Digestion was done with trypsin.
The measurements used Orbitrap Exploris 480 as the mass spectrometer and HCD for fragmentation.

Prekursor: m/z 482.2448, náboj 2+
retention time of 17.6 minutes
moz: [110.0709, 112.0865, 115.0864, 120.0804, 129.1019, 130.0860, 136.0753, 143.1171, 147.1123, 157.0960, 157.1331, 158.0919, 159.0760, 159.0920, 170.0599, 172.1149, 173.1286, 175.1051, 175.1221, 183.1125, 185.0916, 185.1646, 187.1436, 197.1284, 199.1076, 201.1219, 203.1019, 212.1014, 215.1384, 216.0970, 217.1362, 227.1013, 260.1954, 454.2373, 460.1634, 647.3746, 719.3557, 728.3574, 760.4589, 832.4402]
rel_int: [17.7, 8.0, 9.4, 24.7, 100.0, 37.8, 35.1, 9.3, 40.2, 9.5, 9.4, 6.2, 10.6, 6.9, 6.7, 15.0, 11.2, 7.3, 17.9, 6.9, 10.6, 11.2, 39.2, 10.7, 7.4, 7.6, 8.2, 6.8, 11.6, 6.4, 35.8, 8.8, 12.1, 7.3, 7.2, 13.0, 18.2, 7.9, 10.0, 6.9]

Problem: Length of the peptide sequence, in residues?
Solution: Length: 8 residues.

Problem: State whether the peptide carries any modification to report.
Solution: The answer is no.

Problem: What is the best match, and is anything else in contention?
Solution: MLTNEDIK, probability 0.98

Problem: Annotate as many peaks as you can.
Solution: [(129.1019, "y1-18"), (130.0860, "y1-17"), (147.1123, "y1"), (217.1362, "a2"), (260.1954, "y2"), (719.3557, "y6"), (832.4402, "y7")]

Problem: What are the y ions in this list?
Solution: y1, y2, y6 and y7.

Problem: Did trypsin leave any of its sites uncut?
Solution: No site was missed.

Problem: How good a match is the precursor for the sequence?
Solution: m/z (calc) = 482.2444; error = +0.8 ppm.

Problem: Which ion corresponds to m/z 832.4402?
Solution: m/z 832.4402 corresponds to y7, i.e. the last 7 residues (LTNEDIK), charge 1+.